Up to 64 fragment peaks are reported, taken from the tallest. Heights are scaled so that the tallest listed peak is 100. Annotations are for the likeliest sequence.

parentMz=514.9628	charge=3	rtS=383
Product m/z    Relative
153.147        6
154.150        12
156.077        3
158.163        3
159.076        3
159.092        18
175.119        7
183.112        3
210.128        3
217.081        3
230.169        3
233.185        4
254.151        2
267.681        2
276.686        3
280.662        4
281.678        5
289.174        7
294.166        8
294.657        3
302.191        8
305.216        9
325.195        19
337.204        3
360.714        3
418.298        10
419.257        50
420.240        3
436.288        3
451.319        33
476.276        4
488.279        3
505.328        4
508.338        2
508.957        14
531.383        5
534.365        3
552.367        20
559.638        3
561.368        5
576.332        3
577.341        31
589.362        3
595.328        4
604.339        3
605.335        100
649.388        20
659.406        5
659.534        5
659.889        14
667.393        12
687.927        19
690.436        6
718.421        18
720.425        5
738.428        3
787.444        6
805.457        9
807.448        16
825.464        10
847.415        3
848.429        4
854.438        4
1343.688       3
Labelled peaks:
y1 +K(+304.21): 451.319
y2 +T: 552.367
y2^2: 276.686
y3 +D: 667.393
y4 +A: 738.428
y5 +S: 825.464
b1 +(+304.21)-N: 419.257
b2 +W: 605.335
b3 +L: 718.421
b4 +S: 805.457
y2-18^2: 267.681
y3-18: 649.388
y3-18^2: 325.195
y4-18: 720.425
y4-18^2: 360.714
y5-18: 807.448
b4-18: 787.444
a2: 577.341
precursor-18^3: 508.957
int SA: 159.076
int DT: 217.081
imm(W): 159.092
intact tag: 305.216
Top candidate: (+304.21)-NWLSADTK(+304.21)
How sure: confident
PTMs: a TMTpro tag on the N-terminus and a TMTpro tag on K8 | Error: -2.1 ppm | Matched intensity: 67% | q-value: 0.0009 | Precursor neutral mass: 1541.867 Da | Stretches of unproven order: none

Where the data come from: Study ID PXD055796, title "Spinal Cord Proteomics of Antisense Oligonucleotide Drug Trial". Biological source: Homo sapiens. Experimental condition: run type: fraction series; material: spinal cord tissue; extract: high-pH reversed-phase peptide fraction; fraction: 06. Protease used: trypsin. The fragmentation method was HCD, and the measurements were made on Orbitrap Astral.